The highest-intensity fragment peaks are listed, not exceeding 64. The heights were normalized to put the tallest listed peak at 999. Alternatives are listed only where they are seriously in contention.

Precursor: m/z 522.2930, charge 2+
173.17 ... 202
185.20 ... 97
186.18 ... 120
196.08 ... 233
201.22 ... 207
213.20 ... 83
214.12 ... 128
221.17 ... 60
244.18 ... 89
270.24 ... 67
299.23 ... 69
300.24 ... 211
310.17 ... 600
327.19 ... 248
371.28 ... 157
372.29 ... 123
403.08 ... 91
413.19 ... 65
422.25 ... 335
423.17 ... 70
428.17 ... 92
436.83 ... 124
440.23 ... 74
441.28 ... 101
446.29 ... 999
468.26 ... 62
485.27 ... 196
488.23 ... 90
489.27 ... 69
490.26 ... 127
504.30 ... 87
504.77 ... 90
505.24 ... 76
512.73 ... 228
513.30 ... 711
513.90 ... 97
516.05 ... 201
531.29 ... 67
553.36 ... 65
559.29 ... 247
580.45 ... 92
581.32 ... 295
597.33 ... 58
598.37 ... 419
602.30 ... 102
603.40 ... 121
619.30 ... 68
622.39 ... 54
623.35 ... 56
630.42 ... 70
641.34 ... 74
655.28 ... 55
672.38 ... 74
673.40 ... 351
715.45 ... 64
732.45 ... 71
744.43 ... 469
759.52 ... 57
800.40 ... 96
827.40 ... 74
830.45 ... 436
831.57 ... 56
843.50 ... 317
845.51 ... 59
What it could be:
#1 SLVANLPSSR, probability 0.99
Modified residues: none; Molecular formula: C44H78N14O15; Calculated mass: 1042.5771 Da; Explained intensity: 50%; Backbone bonds with an ion: 5 of 9; Observed mass: 1042.571 Da; Stretches of unproven order: S1-L2, P7-R10
Annotation: a2+ = 173.17; b2+ = 201.22; y2-H2O+ = 244.18; b3+ = 300.24; b4+ = 371.28; y8++ = 422.25; y4+ = 446.29; b5-NH3+ = 468.26; b5+ = 485.27; precursor-H2O++ = 513.30; y5+ = 559.29; b6-H2O+ = 580.45; b6-NH3+ = 581.32; b6+ = 598.37; y6+ = 673.40; y7+ = 744.43; y8+ = 843.50

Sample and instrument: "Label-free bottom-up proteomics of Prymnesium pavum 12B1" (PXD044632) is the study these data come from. The sample was sourced from Prymnesium parvum. Recorded for this sample: strain: 12B1; material: lyophilized cell pellet; extract: tryptic peptides (urea/SDS lysate). The enzyme used for digestion was trypsin. Instrument: Orbitrap Fusion; fragmentation: CID. Fragments were measured at unit resolution, so match them within 0.5 m/z.